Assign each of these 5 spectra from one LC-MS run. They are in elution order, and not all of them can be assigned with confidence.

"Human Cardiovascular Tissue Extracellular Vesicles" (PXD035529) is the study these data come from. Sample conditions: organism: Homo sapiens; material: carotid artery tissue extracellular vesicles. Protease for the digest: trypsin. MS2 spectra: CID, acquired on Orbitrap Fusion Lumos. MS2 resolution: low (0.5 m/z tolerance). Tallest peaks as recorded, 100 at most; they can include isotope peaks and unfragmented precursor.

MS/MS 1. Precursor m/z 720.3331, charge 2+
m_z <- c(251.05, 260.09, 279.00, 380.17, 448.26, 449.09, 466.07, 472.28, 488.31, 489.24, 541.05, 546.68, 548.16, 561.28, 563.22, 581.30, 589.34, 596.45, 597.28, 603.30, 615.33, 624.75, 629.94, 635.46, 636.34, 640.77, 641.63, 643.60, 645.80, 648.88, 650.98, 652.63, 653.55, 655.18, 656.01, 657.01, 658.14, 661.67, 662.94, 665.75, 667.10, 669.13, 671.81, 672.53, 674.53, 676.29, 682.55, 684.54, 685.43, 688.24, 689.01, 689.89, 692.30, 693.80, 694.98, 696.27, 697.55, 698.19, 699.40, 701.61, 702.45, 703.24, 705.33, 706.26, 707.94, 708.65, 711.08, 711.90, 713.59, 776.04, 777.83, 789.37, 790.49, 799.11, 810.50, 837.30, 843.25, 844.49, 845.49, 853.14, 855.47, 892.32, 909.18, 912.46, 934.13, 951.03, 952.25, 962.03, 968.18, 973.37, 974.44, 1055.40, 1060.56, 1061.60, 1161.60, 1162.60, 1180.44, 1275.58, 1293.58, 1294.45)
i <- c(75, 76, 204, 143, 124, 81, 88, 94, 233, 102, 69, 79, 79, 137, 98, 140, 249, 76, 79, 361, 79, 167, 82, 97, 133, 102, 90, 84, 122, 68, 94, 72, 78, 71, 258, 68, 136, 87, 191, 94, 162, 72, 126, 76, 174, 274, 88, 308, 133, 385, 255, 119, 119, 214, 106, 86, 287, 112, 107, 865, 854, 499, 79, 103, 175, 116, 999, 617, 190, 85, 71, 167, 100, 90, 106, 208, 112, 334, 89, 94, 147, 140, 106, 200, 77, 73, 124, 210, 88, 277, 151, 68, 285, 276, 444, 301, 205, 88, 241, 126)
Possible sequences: {"DM[Dioxidation]TSEQLDDILK": "90%"}
Mods: dioxidation on M2; Theoretical neutral mass: 1438.6497 Da; Share of listed intensity explained: 31%; Protein's organism: Homo sapiens; Neutral mass: 1438.652 Da
Annotated peaks: precursor-H2O^2 at 711.08 | y10 at 1161.60 | y5 at 603.30 | y7 at 844.49 | y10+i at 1162.60 | y9 at 1060.56 | y8 at 973.37 | b11 at 1293.58 | y4 at 488.31 | b7 at 837.30 | b10 at 1180.44 | b2 at 279.00 | y11^2 at 662.94 | y8+i at 974.44 | b3 at 380.17 | y10^2 at 581.30 | b11+i at 1294.45 | b6-H2O at 706.26 | y4+i at 489.24 | y7+i at 845.49 | b11-H2O at 1275.58 | y2 at 260.09 | a2 at 251.05

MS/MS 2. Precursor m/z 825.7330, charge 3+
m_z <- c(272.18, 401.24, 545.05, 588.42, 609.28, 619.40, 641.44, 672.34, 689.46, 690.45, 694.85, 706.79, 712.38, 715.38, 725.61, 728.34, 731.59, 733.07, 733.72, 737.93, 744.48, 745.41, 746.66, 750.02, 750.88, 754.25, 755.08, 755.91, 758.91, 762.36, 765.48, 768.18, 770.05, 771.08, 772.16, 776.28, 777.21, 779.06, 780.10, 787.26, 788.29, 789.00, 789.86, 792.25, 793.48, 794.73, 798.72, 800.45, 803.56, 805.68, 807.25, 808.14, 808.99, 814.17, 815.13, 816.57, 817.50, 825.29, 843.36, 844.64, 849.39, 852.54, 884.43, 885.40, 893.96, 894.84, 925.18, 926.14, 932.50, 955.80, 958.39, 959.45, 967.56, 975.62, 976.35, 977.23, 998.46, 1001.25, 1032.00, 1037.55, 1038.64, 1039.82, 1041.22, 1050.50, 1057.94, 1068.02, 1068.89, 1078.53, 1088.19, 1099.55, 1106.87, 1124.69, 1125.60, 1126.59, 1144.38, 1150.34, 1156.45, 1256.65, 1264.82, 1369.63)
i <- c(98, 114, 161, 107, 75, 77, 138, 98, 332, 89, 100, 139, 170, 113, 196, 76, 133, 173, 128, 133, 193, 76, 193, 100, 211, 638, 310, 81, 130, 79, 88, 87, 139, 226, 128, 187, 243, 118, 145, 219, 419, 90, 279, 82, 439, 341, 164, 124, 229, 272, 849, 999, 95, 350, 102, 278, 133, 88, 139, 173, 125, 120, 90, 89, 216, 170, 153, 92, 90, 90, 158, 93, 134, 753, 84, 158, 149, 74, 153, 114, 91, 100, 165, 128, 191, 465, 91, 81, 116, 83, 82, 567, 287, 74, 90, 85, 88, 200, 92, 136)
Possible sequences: {"QVLGQM[Dioxidation]VIDEELLGDGHSYSPR": "70%"}
Neutral mass: 2474.177 Da
Annotated peaks: y9 or y17^2 at 975.62 | y20^2 at 1124.69 | y19^2 at 1068.02 | y14^2 at 788.29 | b6 at 689.46 | y7 at 803.56 | y6 at 746.66 | y15^2 at 844.64 | y10^2 at 545.05 | y18^2 at 1039.82 | y2 at 272.18 | b6+i at 690.45 | y6-H2O at 728.34 | y5 at 609.28

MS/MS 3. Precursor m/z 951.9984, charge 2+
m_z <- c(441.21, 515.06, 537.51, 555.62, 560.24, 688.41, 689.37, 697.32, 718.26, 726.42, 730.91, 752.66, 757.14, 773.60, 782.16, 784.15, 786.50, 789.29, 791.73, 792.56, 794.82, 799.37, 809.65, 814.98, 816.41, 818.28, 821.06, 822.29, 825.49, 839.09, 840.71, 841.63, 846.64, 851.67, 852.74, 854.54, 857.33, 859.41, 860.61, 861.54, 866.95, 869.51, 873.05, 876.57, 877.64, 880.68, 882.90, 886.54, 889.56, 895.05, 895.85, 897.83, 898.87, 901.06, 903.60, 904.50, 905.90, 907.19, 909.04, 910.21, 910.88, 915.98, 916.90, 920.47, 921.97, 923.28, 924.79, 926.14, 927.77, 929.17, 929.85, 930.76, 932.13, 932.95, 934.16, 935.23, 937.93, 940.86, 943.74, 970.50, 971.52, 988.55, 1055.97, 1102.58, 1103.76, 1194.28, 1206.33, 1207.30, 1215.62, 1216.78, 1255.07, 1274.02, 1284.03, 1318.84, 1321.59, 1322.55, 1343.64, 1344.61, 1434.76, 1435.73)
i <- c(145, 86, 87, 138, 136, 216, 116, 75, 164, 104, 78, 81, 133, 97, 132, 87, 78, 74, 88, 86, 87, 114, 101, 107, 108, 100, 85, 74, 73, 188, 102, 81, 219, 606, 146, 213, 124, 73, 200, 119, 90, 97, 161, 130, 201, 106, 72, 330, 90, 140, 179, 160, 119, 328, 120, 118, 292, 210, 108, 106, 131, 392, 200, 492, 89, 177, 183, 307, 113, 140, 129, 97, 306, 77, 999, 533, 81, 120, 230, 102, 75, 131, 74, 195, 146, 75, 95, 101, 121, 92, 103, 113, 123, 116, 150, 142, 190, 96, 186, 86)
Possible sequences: {"ILLELDM[Dioxidation]QNIQDNLAK": "90%"}
Mods: dioxidation on M7; Theoretical neutral mass: 1901.9768 Da; Share of listed intensity explained: 19%; Protein's organism: Homo sapiens; Neutral mass: 1901.982 Da
Annotated peaks: y15-H2O^2 at 886.54 | y6 at 688.41 | b7 at 860.61 | b9 at 1102.58 | b11 at 1343.64 | y14^2 at 839.09 | y12 at 1434.76 | y11 at 1321.59 | b9+i at 1103.76 | y11+i at 1322.55 | y5 at 560.24 | b8 at 988.55 | b10 at 1215.62 | b7+i at 861.54 | y6+i at 689.37 | b8-H2O at 970.50 | b11+i at 1344.61 | b10+i at 1216.78 | y12+i at 1435.73 | b6 at 697.32

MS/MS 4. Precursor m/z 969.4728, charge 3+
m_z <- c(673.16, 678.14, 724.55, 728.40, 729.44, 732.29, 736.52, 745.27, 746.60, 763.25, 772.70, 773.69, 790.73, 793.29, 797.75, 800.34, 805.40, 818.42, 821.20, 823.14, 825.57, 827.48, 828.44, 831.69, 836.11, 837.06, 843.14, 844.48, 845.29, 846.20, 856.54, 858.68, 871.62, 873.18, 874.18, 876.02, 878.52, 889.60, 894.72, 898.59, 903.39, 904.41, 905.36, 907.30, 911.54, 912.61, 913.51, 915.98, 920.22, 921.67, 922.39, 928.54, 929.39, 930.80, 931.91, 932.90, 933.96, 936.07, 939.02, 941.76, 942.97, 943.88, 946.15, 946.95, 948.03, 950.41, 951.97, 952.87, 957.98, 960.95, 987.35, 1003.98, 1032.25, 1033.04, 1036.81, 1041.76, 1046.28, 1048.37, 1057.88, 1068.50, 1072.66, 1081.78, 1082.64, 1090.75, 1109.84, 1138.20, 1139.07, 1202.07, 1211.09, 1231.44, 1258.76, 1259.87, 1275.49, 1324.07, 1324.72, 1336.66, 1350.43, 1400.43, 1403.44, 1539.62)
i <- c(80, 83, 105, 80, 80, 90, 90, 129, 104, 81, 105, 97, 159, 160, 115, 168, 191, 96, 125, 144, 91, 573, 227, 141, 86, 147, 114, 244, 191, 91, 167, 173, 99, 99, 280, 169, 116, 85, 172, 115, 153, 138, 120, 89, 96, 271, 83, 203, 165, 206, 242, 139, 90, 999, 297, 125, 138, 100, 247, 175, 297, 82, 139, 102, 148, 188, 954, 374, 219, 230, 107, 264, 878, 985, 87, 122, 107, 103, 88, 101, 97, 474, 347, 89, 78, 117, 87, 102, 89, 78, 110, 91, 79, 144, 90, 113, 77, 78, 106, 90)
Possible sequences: {"LFENQLVGPESIAHIGDVM[Dioxidation]FTGTADGR": "30%"}
Neutral mass: 2905.397 Da
Annotated peaks: b19-H2O^2 at 1033.04 | b18-H2O^2 or b18-NH3^2 at 951.97 | y20^2 at 1032.25 | b7-NH3 at 827.48 | y21^2 at 1081.78 | b7 at 844.48 | b7-NH3+i at 828.44 | b6 at 745.27 | y22^2 at 1138.20 | y9 at 987.35 | y23^2 at 1202.07

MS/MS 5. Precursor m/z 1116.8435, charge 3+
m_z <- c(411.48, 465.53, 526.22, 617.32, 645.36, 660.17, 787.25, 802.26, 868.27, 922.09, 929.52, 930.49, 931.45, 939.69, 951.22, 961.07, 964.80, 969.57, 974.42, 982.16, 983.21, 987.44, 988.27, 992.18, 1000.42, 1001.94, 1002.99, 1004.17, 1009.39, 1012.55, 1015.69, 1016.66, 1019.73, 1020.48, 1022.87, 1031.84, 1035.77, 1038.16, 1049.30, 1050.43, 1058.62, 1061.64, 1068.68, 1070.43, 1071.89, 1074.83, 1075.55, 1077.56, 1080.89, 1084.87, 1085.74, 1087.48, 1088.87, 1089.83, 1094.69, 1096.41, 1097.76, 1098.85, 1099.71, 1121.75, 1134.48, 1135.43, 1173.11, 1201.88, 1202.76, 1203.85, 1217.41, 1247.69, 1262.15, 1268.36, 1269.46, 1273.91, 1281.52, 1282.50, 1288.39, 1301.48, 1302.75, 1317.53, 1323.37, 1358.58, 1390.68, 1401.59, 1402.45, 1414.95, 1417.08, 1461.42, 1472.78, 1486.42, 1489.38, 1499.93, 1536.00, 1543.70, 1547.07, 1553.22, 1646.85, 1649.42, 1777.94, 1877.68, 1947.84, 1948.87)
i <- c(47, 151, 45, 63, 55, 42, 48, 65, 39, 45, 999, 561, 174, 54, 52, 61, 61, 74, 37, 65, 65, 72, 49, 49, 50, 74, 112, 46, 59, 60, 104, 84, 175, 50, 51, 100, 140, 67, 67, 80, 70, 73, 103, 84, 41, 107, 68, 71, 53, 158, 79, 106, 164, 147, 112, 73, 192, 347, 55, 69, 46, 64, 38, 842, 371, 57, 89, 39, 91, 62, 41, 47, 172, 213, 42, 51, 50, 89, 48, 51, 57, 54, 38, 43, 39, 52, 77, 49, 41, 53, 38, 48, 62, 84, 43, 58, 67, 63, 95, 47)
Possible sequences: unidentified
Neutral mass: 3347.509 Da